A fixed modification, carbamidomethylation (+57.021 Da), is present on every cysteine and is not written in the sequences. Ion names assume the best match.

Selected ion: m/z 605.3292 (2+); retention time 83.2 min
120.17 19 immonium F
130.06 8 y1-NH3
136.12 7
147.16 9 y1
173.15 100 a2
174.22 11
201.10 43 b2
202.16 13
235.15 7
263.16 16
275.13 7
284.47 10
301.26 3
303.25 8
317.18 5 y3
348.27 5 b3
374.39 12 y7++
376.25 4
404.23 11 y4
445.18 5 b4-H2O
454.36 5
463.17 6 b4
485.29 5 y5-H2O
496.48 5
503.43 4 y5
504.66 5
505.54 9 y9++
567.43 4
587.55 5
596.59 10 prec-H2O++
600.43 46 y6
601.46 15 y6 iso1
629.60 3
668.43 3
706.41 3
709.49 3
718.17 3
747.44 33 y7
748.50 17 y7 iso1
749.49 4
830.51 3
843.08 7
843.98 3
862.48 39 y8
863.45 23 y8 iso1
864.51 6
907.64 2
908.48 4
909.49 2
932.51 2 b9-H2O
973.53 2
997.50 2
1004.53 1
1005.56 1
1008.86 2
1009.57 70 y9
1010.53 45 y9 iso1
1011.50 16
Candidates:
* SLFDFPVSGIK - near certain
Modified residues: none
Formula: C58H88N12O16
Monoisotopic mass: 1208.6441 Da
Error: -0.2 ppm
Explained intensity: 75%
Bond coverage: 8 of 10

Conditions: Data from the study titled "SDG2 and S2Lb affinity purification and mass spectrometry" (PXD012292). The sample analysed here came from Arabidopsis thaliana. Proteolysis was carried out with trypsin. Measured on Orbitrap Fusion. MS2 resolution: low (0.5 m/z tolerance).